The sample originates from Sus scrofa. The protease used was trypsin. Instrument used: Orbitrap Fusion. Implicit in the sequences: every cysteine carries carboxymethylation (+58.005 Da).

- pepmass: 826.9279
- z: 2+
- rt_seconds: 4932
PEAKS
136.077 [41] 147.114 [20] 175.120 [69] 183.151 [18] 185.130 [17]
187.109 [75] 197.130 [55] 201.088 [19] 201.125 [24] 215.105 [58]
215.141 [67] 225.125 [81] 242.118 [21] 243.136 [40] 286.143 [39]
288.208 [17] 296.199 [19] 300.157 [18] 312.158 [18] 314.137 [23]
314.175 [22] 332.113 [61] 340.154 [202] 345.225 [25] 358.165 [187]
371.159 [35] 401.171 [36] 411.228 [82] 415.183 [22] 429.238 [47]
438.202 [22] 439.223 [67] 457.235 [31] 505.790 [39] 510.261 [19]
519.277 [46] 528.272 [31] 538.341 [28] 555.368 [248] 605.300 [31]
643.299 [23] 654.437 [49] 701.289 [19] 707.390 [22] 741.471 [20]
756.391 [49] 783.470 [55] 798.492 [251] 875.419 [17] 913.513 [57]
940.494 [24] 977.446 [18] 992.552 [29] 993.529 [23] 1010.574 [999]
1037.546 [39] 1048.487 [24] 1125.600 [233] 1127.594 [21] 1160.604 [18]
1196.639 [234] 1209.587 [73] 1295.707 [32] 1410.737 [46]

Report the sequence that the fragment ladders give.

Charge 2+ and m/z 826.9279 put the neutral mass of the precursor at 1651.841 Da.

Stepping through the y ions from the C-terminus, beginning from water plus a proton (19.018):
y1 175.120: +156.102 = R
y2 288.208: +113.088 = L/I
y3 345.225: +57.017 = G
y5 555.368: +210.143 = a gap (could be L/I + P, in either order)
y6 654.437: +99.069 = V
y7 741.471: +87.034 = S
y8 798.492: +57.021 = G
y9 913.513: +115.021 = D
y10 1010.574: +97.061 = P
y11 1125.600: +115.026 = D
y12 1196.639: +71.039 = A
y13 1295.707: +99.068 = V
y14 1410.737: +115.030 = D
Gap from the last y ion to MH+: 242.11 = a gap (could be E + L/I, or N + Q, in either order)

b series from the N-terminal end, starting value H+ (1.007):
b2 243.136: +242.129 = a gap (could be E + L/I, or K + N, in either order)
b3 358.165: +115.029 = D
b4 457.235: +99.070 = V
b5 528.272: +71.037 = A
b6 643.299: +115.027 = D

So far the sequence reads (242.129 Da)DVADPDGSV(210.143 Da)GLR, with masses in place of the unread parts. L is written for L/I.

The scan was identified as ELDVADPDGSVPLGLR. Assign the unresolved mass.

Gap 242.129 -> EL (242.127)
Gap 210.143 -> PL (210.137)
Its calculated mass is 1651.842 Da, and the precursor gives 1651.841.

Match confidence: 0.99
What each peak is: 1010.574 [y10]; 798.492 [y8]; 555.368 [y5]; 1196.639 [y12]; 1125.600 [y11]; 340.154 [b3-H2O]; 358.165 [b3]; 225.125 [b2-H2O]; 187.109 [int. SV]; 175.120 [y1]; 215.141 [a2]; 439.223 [b4-H2O]; 215.105 [int. DV]; 913.513 [y9]; 197.130 [int. VP]; 654.437 [y6]; 429.238 [a4]; 1410.737 [y14]; 243.136 [b2]; 505.790 [y10(2+)]; 286.143 [int. DVA]; 401.171 [int. DVAD]; 1295.707 [y13]; 528.272 [b5]; 457.235 [b4]; 538.341 [y5-NH3]; 345.225 [y3]; 643.299 [b6]; 741.471 [y7]; 510.261 [b5-H2O]; 288.208 [y2]